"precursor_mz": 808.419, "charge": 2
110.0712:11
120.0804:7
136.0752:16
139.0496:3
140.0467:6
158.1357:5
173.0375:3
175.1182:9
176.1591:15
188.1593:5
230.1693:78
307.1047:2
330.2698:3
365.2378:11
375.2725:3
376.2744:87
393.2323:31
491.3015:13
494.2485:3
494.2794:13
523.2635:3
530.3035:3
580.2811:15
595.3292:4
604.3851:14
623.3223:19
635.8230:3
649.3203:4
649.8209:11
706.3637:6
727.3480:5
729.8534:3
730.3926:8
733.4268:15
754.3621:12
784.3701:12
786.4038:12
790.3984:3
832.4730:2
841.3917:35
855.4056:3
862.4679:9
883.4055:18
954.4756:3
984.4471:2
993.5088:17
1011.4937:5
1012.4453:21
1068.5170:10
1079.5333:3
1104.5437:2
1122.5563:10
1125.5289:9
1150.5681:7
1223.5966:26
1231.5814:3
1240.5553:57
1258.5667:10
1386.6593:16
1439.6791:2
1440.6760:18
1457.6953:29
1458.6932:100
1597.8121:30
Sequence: [+229.1629]-YTEMEELN[+0.9840]K[+229.1629], almost certain, 99%
Modified residues: a TMT 6/10/11-plex tag on the N-terminus, deamidation on N8 and a TMT 6/10/11-plex tag on K9; Molecular formula: C65[13C]8H116N12[15N]2O24S; Calculated mass: 1614.8217 Da; Matched intensity: 53%; Cleavages seen: 8 of 8; Stretches of unproven order: none
Explained peaks:
Y immonium	136.0752
cleaved tag	230.1693
a1	365.2378
y1	376.2744
b1	393.2323
y2	491.3015
b2	494.2794
a3	595.3292
y3	604.3851
b3	623.3223
y4	733.4268
b4	754.3621
a5	855.4056
y5	862.4679
b5	883.4055
a6	984.4471
y6	993.5088
b6	1012.4453
y7-H2O	1104.5437
y7	1122.5563
b7	1125.5289
y8	1223.5966
b8	1240.5553

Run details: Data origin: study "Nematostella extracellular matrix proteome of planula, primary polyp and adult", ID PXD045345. The sample was sourced from Nematostella vectensis. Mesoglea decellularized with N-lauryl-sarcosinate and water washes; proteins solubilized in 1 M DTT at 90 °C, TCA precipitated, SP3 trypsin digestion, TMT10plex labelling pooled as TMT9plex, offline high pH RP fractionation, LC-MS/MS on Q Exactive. Conditions of this sample: material: decellularized mesoglea (extracellular matrix). Enzyme used for proteolysis: trypsin. The instrument was Q Exactive.